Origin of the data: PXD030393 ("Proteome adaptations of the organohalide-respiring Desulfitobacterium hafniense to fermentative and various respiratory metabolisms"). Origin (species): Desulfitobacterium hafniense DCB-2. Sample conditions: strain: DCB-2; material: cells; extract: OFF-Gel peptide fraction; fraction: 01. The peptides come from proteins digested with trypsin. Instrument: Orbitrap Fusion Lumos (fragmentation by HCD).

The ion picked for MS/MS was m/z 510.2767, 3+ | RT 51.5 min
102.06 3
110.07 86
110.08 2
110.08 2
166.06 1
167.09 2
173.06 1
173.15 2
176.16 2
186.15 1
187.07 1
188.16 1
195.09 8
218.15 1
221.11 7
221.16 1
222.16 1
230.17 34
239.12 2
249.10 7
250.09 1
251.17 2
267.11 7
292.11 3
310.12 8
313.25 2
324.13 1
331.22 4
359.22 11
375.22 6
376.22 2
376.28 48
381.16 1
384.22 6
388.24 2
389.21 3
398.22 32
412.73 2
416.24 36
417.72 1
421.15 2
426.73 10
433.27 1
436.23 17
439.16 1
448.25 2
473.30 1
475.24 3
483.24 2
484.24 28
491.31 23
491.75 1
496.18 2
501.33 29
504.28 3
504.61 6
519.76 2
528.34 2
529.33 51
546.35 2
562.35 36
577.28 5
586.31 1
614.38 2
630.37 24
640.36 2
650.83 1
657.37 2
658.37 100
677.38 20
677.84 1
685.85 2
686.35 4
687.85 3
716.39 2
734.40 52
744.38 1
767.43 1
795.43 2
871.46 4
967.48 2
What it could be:
* [TMT6plex]-EGIEHGDADK[TMT6plex], 99%
Elemental formula: C59[13C]8H107N15[15N]2O23 | Calculated mass: 1527.7935 Da | Mass error: +9.7 ppm | Intensity explained: 90% | Bonds covered: 9 of 9 | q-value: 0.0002 | Organism: Desulfitobacterium hafniense | Neutral mass: 1527.808 Da
Fragment assignments: {"Imm-E": 102.06, "Imm-H": 110.07, "int HG-CO": 167.09, "int GD": 173.06, "int DA": 187.07, "int HG": 195.09, "cleaved tag": 230.17, "int EH-CO": 239.12, "int EH-H2O": 249.10, "int EH": 267.11, "int HGD": 310.12, "int EHG": 324.13, "a1": 331.22, "b1": 359.22, "y1": 376.28, "int HGDA": 381.16, "a2": 388.24, "b5-H2O(2+)": 389.21, "b5(2+)": 398.22, "b2": 416.24, "b6-H2O(2+)": 417.72, "b6(2+)": 426.73, "y6(2+)": 436.23, "int EHGD": 439.16, "y2-H2O": 473.30, "b7-H2O(2+)": 475.24, "b7(2+)": 484.24, "y2": 491.31, "y7-H2O(2+)": 491.75, "a3": 501.33, "prec-H2O(3+)": 504.28, "prec-H2O(3+) 13C": 504.61, "b8(2+)": 519.76, "b3": 529.33, "y3": 562.35, "b9(2+)": 577.28, "a4": 630.37, "b4-H2O": 640.36, "b4": 658.37, "y4": 677.38, "y5-H2O": 716.39, "y5": 734.40, "a5": 767.43, "b5": 795.43, "y6": 871.46, "b7": 967.48}